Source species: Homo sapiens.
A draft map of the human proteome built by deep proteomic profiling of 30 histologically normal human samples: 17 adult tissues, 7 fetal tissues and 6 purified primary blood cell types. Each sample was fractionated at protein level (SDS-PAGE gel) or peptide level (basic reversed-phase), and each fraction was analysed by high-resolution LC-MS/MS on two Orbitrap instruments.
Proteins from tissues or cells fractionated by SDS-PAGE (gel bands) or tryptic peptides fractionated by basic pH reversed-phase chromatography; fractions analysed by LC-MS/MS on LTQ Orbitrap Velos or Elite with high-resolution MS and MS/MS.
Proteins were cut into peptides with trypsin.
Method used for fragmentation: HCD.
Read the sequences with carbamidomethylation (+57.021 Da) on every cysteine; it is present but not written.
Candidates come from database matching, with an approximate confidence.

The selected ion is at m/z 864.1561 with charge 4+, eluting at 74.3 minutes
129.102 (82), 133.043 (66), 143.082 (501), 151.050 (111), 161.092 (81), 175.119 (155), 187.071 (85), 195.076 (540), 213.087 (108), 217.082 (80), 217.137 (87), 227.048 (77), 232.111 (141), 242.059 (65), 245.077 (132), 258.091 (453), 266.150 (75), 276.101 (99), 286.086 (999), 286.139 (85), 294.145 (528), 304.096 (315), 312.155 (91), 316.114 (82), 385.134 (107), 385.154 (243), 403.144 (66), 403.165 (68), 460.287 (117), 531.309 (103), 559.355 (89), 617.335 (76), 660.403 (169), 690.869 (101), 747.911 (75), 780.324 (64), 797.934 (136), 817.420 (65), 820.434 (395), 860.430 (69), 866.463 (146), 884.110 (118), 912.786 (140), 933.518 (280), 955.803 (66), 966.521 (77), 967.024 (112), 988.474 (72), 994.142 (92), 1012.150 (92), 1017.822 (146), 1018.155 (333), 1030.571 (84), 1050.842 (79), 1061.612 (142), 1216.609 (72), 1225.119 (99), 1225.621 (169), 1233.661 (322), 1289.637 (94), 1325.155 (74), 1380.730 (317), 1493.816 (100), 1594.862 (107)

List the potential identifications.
{"[Acetyl]-TCVADESAENCDKSLHTLFGDKLCTVATLR": 0.99}

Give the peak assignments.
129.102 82 unassigned
133.043 66 Imm-C(cam)
143.082 501 unassigned
151.050 111 unassigned
161.092 81 unassigned
175.119 155 y1
187.071 85 internal AD
195.076 540 unassigned
213.087 108 unassigned
217.082 80 internal ES
217.137 87 unassigned
227.048 77 unassigned
232.111 141 unassigned
242.059 65 unassigned
245.077 132 internal DE
258.091 453 unassigned
266.150 75 unassigned
276.101 99 a2
286.086 999 b2-H2O
286.139 85 internal VAD
294.145 528 unassigned
304.096 315 b2
312.155 91 unassigned
316.114 82 internal ADE
385.134 107 unassigned
385.154 243 b3-H2O
403.144 66 internal ADES
403.165 68 b3
460.287 117 y4
531.309 103 y9++
559.355 89 y5
617.335 76 y11++
660.403 169 y6
690.869 101 y12++
747.911 75 unassigned
780.324 64 unassigned
797.934 136 y14++
817.420 65 unassigned
820.434 395 y7
860.430 69 unassigned
866.463 146 y15++
884.110 118 unassigned
912.786 140 y24+++
933.518 280 y8
955.803 66 y25+++
966.521 77 y17++
967.024 112 y17++ isotope
988.474 72 unassigned
994.142 92 y26+++
1012.150 92 unassigned
1017.822 146 y27+++
1018.155 333 y27+++ isotope
1030.571 84 y18++
1050.842 79 y28+++
1061.612 142 y9
1216.609 72 y21-NH3++
1225.119 99 y21++
1225.621 169 y21++ isotope
1233.661 322 y11
1289.637 94 y22++
1325.155 74 y23++
1380.730 317 y12
1493.816 100 y13
1594.862 107 y14